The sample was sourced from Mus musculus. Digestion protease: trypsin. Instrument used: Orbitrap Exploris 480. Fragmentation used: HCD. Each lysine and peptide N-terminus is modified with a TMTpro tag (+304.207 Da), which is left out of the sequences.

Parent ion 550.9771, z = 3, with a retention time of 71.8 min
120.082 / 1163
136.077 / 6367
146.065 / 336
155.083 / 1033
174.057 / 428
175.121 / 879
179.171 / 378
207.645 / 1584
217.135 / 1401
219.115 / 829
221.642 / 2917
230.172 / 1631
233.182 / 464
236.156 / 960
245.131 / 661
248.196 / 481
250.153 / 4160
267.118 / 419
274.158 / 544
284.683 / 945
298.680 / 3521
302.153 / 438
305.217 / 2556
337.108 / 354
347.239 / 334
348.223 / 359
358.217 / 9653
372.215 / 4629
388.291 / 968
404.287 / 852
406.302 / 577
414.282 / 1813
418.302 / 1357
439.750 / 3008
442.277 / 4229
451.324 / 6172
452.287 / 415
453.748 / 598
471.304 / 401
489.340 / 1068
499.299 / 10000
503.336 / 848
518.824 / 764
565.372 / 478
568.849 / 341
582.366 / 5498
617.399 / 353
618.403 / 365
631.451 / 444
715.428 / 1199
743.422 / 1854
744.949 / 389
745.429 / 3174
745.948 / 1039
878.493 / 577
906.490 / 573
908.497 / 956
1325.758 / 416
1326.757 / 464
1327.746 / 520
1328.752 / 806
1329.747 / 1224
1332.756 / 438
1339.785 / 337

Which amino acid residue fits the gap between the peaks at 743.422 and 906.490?
Subtraction gives 163.068, which matches the residue mass of tyrosine (Y) (163.063).

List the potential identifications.
HGPFYYMK 99%

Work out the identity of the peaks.
imm F = 120.08 | imm Y = 136.08 | int GP = 155.08 | int PF-CO = 217.14 | b1++ = 221.64 | int PF = 245.13 | b2++ = 250.15 | b3++ = 298.68 | int GPF = 302.15 | whole tag = 305.22 | b4++ = 372.22 | a1 = 414.28 | b1 = 442.28 | y1 = 451.32 | b5++ = 453.75 | a2 = 471.30 | b2 = 499.30 | y2 = 582.37 | a4 = 715.43 | b4 = 743.42 | y3 = 745.43 | a5 = 878.49 | b5 = 906.49 | y4 = 908.50

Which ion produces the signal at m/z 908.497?
The peak at m/z 908.497 is assigned to y4, which represents the last 4 residues (YYMK), charge 1+.